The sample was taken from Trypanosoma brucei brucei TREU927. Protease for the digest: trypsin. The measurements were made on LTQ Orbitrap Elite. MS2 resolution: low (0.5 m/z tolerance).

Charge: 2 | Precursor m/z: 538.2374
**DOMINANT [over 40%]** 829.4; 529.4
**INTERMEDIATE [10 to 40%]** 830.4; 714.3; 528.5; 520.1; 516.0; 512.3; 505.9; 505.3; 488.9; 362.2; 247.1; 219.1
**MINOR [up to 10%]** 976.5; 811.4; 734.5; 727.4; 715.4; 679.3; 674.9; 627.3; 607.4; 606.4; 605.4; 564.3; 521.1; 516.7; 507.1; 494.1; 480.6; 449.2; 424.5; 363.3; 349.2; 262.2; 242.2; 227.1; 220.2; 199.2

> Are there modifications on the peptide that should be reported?
None to report.

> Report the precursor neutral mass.
The neutral mass is 1074.460 Da, from (m/z − 1.00728) × 2.

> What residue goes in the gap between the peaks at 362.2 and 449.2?
Peak-to-peak difference 87.0; matches serine (S), residue mass 87.0.

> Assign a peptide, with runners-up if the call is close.
VFDSDYSSR - very strong, 99%

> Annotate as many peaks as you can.
a2: 219.1
b2: 247.1
y2: 262.2
y3: 349.2
b3: 362.2
b3 iso1: 363.3
b4: 449.2
y8^2: 488.9
y4: 512.3
precursor-H2O^2: 529.4
b5: 564.3
y5: 627.3
y6: 714.3
y6 iso1: 715.4
b6: 727.4
y7-H2O: 811.4
y7: 829.4
y7 iso1: 830.4
y8: 976.5

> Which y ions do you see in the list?
y2, y3, y4, y5, y6, y7 and y8.

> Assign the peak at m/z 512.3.
For m/z 512.3, the assignment is y4: the last 4 residues (YSSR), charge 1+.